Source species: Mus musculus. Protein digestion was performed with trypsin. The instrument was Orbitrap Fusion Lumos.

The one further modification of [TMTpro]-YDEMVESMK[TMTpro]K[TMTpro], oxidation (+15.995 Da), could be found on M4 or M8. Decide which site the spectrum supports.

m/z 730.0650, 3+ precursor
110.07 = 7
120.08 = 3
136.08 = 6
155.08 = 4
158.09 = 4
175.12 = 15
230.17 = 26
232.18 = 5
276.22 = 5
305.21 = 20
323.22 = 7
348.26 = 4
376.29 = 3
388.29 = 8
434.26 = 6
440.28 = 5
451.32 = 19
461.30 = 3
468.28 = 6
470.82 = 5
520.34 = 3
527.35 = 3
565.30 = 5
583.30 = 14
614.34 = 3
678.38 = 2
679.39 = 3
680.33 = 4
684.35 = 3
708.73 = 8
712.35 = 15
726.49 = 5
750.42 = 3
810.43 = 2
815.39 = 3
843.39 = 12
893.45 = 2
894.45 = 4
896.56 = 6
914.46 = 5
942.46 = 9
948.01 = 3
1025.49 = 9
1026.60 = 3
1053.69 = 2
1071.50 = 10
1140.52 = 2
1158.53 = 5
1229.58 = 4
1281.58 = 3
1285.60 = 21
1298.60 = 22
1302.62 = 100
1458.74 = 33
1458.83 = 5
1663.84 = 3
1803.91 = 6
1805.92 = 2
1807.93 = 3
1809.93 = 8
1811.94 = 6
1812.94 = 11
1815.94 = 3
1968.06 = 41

The modification must be on M8, not on M4, to fit b4 at 843.39, b5 at 942.46 and b6 at 1071.50. The site is M8, and the peptide is written [TMTpro]-YDEMVESM[Oxidation]K[TMTpro]K[TMTpro].

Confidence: secure
Labelled peaks:
* 136.08 = imm(Y)
* 305.21 = whole tag
* 440.28 = a1
* 451.32 = y1
* 468.28 = b1
* 565.30 = b2-H2O
* 583.30 = b2
* 684.35 = a3
* 708.73 = parent-CH4SO(3+)
* 712.35 = b3
* 815.39 = a4
* 843.39 = b4
* 914.46 = a5
* 942.46 = b5
* 1053.69 = y4-CH4SO
* 1071.50 = b6
* 1140.52 = b7-H2O
* 1158.53 = b7
* 1458.83 = y7-H2O